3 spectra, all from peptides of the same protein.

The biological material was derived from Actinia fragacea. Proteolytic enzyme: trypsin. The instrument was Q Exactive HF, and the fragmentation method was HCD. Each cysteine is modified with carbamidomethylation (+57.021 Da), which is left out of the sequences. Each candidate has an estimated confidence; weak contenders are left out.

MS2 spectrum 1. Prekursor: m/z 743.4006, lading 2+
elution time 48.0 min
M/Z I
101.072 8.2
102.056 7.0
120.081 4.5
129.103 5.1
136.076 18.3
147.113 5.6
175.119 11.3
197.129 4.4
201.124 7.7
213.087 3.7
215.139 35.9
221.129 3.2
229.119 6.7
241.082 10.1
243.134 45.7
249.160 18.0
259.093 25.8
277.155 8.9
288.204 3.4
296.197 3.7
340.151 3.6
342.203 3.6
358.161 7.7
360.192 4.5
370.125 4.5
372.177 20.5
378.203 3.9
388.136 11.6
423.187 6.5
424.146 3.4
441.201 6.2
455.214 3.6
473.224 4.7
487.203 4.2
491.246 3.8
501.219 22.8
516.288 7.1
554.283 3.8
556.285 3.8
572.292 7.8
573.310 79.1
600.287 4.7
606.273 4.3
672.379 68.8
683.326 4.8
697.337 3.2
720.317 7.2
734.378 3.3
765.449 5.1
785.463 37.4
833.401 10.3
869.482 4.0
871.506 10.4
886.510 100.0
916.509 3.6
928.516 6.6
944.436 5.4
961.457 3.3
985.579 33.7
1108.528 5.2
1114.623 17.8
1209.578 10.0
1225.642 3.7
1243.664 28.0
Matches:
1. LEEEVTLVGNNLR - 99%
What each peak is:
y8 886.510
y5 573.310
y6 672.379
b2 243.134
y7 785.463
a2 215.139
y9 985.579
y11 1243.664
int EE 259.093
b4 501.219
b3 372.177
y10 1114.623
int EEE 388.136
y1 175.119
int EE-H2O 241.082
a5 572.292
int VT 201.124
int EEV 358.161
y4 516.288
imm E 102.056
int EV 229.119
b6-H2O 683.326
a4 473.224
b5 600.287
int EEE-H2O 370.125
int EEEV 487.203
y8-NH3 869.482
y5-NH3 556.285
int EEV-H2O 340.151
y2 288.204

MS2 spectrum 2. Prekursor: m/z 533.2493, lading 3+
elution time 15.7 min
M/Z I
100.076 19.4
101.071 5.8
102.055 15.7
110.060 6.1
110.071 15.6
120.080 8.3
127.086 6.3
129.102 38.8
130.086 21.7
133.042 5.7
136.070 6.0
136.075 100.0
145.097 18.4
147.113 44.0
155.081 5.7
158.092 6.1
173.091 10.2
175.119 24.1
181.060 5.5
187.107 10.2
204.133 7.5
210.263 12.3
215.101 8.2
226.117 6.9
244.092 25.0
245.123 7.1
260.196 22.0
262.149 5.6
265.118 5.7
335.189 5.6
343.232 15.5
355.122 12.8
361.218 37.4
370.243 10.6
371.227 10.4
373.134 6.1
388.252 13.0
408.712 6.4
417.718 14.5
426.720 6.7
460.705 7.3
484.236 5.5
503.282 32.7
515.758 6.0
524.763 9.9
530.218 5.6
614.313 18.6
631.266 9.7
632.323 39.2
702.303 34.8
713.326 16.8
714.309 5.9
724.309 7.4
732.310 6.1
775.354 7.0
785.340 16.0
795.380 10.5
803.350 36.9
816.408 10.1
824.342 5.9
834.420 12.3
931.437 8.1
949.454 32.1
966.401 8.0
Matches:
1. ATEREDTYEN(+0.98)QIK - 98%
What each peak is:
imm Y 136.075
y1 147.113
y5 632.323
y1-H2O 129.102
b7 803.350
b6 702.303
y4 503.282
int N(+0.98)Q 244.092
y2 260.196
y1-NH3 130.086
y5-H2O 614.313
a2 145.097
y11^2 713.326
b7-H2O 785.340
imm E 102.055
y3 388.252
int EN(+0.98)Q-H2O 355.122
y3-H2O 370.243
y6 795.380
y3-NH3 371.227
b2 173.091
a7 775.354
int EN(+0.98)Q 373.134
imm Q 101.071
b2-H2O 155.081
int TY 265.118
int ERED 530.218

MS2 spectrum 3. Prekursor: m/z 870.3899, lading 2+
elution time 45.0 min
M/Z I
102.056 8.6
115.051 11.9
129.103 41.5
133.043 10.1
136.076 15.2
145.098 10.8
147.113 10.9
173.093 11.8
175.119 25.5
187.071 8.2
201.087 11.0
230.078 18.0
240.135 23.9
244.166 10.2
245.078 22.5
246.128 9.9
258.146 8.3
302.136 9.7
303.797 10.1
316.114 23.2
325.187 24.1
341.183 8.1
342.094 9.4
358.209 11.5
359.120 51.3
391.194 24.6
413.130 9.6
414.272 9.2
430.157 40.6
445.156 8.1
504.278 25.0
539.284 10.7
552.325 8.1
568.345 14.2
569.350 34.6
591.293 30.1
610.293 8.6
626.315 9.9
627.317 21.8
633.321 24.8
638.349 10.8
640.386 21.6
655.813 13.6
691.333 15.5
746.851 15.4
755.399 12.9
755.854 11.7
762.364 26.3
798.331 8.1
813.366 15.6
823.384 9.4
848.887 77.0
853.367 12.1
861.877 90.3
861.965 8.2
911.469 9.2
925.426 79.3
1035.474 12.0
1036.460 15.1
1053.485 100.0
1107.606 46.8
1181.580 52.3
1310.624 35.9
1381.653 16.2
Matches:
1. (+43.01)-ADEAEKQYEEISER - 90%
What each peak is:
y8 1053.485
p-NH3^2 861.877
y7 925.426
y9 1181.580
b3 359.120
b4 430.157
y10 1310.624
y9^2 591.293
y6 762.364
y1 175.119
y4 504.278
y5 633.321
y3 391.194
int EK-H2O 240.135
int DEA 316.114
int DE 245.078
b2 230.078
y11 1381.653
y13^2 813.366
y11^2 691.333
y12-H2O^2 746.851
imm Y 136.076
y8-NH3 1036.460
y10^2 655.813
y8-H2O 1035.474
b1 115.051
int EA-CO 173.093
y12^2 755.854
int EA 201.087
imm E 102.056
int EK 258.146
b7-NH3 798.331
int DEAE 445.156

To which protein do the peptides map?
Tropomyosin-like (LOC116303629, A0A6P8IPS3, Actinia tenebrosa).

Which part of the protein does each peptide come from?
ADEAEKQYEEISER (113-126), LEEEVTLVGNNLR (151-163), ATEREDTYENQIK (172-184).

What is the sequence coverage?
The protein has 242 residues and they cover 40 of them (17%).